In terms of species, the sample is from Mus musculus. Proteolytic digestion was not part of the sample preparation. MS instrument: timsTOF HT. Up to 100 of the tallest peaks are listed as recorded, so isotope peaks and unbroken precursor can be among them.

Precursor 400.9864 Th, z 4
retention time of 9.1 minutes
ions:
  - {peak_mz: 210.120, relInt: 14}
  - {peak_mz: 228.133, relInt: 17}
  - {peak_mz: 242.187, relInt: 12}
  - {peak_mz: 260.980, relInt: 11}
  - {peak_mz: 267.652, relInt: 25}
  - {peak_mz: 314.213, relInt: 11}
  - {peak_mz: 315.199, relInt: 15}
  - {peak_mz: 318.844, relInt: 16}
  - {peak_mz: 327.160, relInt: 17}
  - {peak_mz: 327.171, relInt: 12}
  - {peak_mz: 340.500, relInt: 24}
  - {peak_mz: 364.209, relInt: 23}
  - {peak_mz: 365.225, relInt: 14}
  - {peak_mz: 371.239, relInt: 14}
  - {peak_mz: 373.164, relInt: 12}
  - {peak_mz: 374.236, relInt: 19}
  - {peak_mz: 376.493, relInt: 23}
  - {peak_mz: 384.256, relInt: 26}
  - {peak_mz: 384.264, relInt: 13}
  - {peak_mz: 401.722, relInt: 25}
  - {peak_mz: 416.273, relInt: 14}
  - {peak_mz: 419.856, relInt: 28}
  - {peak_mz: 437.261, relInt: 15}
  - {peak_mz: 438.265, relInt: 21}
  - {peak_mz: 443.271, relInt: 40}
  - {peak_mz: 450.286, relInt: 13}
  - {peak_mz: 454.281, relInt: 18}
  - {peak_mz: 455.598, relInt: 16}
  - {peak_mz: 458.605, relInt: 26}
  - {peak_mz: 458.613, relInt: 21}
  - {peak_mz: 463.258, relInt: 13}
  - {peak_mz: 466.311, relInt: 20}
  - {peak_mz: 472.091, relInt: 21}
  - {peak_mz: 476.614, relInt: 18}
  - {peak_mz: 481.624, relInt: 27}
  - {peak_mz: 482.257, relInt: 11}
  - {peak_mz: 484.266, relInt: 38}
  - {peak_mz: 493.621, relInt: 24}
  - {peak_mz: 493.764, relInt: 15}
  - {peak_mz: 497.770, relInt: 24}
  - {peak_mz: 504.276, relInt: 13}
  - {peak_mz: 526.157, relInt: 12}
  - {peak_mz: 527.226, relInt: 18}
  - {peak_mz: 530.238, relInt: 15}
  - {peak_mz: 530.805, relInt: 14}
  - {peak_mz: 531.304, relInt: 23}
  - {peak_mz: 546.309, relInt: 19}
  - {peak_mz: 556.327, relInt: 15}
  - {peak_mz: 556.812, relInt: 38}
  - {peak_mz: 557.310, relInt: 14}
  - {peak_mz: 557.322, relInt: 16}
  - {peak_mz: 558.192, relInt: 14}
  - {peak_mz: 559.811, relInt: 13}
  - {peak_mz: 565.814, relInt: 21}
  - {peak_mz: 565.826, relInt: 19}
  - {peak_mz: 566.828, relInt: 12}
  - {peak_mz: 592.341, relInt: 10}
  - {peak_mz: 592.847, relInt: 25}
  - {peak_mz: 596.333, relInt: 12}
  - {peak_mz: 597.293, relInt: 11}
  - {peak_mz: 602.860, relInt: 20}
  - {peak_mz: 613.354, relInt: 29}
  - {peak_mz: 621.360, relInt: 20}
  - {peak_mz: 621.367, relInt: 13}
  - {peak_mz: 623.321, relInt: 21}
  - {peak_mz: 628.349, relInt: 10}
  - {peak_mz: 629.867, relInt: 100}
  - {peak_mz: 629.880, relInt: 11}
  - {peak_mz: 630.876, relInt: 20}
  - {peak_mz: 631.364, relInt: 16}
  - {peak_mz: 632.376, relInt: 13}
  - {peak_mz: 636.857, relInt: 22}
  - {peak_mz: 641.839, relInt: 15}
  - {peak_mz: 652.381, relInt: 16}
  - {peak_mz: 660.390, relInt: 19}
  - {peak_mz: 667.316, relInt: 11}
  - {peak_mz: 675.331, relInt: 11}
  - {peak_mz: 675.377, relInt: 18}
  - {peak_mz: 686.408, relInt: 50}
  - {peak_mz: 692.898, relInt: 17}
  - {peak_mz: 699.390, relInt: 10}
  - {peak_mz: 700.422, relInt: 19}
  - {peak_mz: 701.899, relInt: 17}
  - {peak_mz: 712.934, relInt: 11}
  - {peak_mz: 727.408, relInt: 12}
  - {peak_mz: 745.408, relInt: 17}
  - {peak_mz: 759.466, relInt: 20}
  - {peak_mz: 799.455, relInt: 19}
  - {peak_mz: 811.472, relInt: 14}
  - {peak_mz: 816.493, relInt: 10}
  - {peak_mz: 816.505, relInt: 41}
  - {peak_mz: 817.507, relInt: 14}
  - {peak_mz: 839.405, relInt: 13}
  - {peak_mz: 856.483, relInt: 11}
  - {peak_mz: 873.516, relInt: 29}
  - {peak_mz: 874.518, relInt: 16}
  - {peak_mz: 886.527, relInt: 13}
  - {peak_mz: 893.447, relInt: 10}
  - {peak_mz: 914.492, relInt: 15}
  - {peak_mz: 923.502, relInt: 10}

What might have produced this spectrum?
ASALKAWGGKKENLK
Estimated confidence: 99%

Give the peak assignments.
374.236 y3+ | 759.466 y6+ | 816.493 y7+ | 873.516 y8+ | 437.261 y8++ | 565.814 y10++ | 629.867 y11++ | 686.408 y12++ | 481.624 y13+++ | 242.187 y2-H2O+ | 371.239 y6-H2O++ | 799.455 y7-NH3+ | 856.483 y8-NH3+ | 556.812 y10-H2O++ | 621.360 y11-NH3++ | 557.310 y10-H2O++ M+1 | 874.518 y8+ M+1

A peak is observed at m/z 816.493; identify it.
The signal at m/z 816.493 corresponds to y7+, namely the last 7 residues (GKKENLK), charge 1+.

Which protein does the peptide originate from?
Fructose-bisphosphate aldolase A (Aldoa, P05064), residues 308 to 322.

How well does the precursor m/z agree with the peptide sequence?
Calc. m/z 400.9847, error +4.3 ppm.

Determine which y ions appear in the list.
y3, y6, y7, y8, y10, y11, y12 and y13.